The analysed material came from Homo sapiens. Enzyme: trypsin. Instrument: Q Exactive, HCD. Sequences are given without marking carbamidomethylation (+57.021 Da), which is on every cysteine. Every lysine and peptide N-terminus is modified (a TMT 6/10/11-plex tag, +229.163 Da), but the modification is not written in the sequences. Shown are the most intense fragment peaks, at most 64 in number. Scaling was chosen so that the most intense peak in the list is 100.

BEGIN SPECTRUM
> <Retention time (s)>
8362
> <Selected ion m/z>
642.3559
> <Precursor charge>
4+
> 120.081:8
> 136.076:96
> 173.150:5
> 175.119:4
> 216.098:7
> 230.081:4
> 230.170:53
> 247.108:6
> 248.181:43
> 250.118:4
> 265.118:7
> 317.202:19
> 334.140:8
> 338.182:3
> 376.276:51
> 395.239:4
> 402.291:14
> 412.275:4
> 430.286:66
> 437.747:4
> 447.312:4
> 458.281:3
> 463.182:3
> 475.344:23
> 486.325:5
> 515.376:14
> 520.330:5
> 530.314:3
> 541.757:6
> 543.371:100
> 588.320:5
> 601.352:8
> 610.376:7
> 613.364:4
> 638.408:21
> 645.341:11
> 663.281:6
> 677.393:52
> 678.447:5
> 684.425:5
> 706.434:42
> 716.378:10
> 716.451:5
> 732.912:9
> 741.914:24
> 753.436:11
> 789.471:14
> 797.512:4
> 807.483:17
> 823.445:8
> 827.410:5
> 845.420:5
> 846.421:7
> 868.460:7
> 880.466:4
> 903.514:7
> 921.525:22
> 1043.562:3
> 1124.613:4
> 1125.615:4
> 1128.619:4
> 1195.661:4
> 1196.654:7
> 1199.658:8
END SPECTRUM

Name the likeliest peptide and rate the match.
SLIYTNYEAGKDDYVK
Probability: 0.99

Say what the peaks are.
b3	543.371
imm Y	136.076
b2	430.286
whole tag	230.170
y8++	677.393
y1	376.276
b4	706.434
y9++	741.914
y2	475.344
b6	921.525
y3	638.408
b1	317.202
b5	807.483
a2	402.291
b5-H2O	789.471
a3	515.376
y4	753.436
int. GKDD	645.341
y9-H2O++	732.912
y10++	823.445
int. AGKD	601.352
int. YT	265.118
int. TN	216.098
b6-H2O	903.514
y5	868.460
int. YT-H2O	247.108
int. AGK	486.325
int. KDD	588.320
y15++	1125.615
b2-H2O	412.275
y6++	613.364
y11++	880.466
int. GKD	530.314

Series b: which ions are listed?
b1, b2, b3, b4, b5 and b6.

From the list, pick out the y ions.
y1, y2, y3, y4, y5, y6, y8, y9, y10, y11 and y15.